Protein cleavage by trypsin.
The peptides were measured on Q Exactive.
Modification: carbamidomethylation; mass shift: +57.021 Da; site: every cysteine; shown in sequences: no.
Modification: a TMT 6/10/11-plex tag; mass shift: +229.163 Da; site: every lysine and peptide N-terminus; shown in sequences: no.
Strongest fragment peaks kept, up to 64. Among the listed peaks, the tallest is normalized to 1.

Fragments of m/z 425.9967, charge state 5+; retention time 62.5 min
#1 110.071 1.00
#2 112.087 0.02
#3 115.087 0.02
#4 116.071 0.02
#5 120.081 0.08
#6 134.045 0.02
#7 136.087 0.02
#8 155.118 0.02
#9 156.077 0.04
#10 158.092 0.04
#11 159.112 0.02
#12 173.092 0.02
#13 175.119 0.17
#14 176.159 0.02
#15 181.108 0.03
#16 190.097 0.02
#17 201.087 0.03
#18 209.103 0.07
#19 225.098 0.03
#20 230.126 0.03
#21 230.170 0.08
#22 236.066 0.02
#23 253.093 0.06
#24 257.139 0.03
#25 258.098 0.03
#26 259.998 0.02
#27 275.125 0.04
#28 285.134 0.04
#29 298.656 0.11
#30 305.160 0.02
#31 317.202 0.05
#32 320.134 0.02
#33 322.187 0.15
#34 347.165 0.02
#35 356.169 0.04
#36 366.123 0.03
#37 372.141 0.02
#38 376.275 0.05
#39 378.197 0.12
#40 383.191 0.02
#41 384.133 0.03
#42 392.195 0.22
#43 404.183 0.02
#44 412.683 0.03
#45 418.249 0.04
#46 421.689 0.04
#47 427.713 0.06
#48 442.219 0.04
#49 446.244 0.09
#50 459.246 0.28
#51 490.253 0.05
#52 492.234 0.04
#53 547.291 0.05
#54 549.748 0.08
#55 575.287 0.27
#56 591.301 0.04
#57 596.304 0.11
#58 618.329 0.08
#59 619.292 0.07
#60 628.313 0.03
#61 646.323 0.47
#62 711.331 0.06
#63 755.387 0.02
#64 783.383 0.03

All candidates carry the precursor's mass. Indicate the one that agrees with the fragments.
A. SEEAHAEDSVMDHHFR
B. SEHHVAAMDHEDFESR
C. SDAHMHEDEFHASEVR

Final answer: A, SEEAHAEDSVMDHHFR. Matched b and y ions stand at 18 for A, 3 for B and 3 for C.

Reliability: 0.99
Fragment matches:
110.071 immonium H
112.087 immonium R-NH3
120.081 immonium F
158.092 y1-NH3
173.092 int EA-CO
175.119 y1
181.108 int AH-CO
201.087 int EA
209.103 int AH
225.098 int DH-CO
230.126 y3 2+
230.170 intact tag
253.093 int DH
257.139 int HF-CO
275.125 int HH
285.134 int HF
298.656 y4 2+
305.160 y2-NH3
317.202 b1
322.187 y2
347.165 y5-H2O 2+
356.169 y5 2+
383.191 b5-H2O 2+
384.133 int MDH
392.195 b5 2+
412.683 y6-H2O 2+
418.249 a2
421.689 y6 2+
427.713 b6 2+
442.219 y3-NH3
446.244 b2
459.246 y3
492.234 b7 2+
547.291 a3
549.748 b8 2+
575.287 b3
596.304 y4
618.329 a4
628.313 b4-H2O
646.323 b4
711.331 y5
755.387 a5
783.383 b5